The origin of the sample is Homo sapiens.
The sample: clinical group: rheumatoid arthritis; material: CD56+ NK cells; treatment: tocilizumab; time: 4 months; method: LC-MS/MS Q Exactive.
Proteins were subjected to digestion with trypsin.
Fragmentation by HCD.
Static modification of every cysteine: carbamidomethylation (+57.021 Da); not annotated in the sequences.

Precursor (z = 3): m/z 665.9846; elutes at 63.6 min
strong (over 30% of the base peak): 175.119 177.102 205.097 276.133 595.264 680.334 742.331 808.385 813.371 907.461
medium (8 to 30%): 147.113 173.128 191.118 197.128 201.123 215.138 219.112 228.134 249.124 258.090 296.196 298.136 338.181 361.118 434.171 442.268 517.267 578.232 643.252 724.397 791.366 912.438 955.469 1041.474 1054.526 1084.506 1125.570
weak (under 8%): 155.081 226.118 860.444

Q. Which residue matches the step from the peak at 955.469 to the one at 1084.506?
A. The spacing of 129.037 matches glutamate (E), whose residue mass is 129.043.

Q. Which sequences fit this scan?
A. {"ITVQGPGACAEVAFPCYR": 0.99}

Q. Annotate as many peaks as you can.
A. 155.081 is internal GP; 173.128 is internal TV-CO; 175.119 is y1; 191.118 is internal AF-CO; 197.128 is b2-H2O; 201.123 is internal TV; 215.138 is b2; 219.112 is internal AF; 226.118 is internal PGA; 228.134 is internal VQ; 258.090 is internal PC; 296.196 is b3-H2O; 298.136 is y4++; 338.181 is y2; 361.118 is internal CAE; 442.268 is b4; 578.232 is y4-NH3; 595.264 is y4; 724.397 is b8; 742.331 is y5; 813.371 is y6; 912.438 is y7; 955.469 is b10; 1041.474 is y8; 1084.506 is b11

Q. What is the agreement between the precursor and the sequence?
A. Calculated m/z: 665.9854; error: -1.1 ppm.

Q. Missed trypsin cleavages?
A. It has none.

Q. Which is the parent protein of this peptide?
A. Polyunsaturated fatty acid lipoxygenase ALOX12 (ALOX12, P18054), residues 81 to 98.